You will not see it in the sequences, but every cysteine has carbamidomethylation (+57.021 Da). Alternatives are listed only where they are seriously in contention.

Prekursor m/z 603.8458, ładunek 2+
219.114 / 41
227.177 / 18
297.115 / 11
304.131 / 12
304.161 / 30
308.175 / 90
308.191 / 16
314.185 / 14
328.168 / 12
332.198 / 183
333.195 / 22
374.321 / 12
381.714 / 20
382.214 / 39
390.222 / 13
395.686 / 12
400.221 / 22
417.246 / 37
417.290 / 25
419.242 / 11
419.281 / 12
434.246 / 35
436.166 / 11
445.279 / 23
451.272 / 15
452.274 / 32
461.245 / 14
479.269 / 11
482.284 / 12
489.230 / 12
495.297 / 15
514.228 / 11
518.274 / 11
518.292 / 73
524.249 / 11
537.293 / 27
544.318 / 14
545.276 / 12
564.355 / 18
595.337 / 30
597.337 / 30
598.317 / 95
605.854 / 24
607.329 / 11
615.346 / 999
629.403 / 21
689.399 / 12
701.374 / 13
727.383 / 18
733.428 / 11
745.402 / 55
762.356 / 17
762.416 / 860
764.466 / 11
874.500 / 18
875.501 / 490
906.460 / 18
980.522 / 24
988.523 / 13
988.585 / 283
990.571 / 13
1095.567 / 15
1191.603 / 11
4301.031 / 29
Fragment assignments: 304.161 is y2+; 417.246 is y3+; 518.292 is y4+; 615.346 is y5+; 308.175 is y5++; 762.416 is y6+; 381.714 is y6++; 875.501 is y7+; 988.585 is y8+; 219.114 is b2+; 332.198 is b3+; 445.279 is b4+; 689.399 is b6+; 400.221 is y3-NH3+; 597.337 is y5-H2O+; 598.317 is y5-NH3+; 314.185 is b3-H2O+; 417.290 is a4+; 595.337 is parent-NH3++; 227.177 is int(LL)
Putative peptide: AFLLFPTLER, probability 50%; AFLLFPTIER, probability 50%
Leucine and isoleucine cannot be told apart here.
Neutral mass: 1205.677 Da

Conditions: Source organism: Adineta vaga. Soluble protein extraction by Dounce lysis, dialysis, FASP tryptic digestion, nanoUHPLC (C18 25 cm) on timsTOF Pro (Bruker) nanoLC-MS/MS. Experimental condition: material: whole animal soluble protein extract. Digestion of the proteins employed trypsin. Spectra from timsTOF Pro.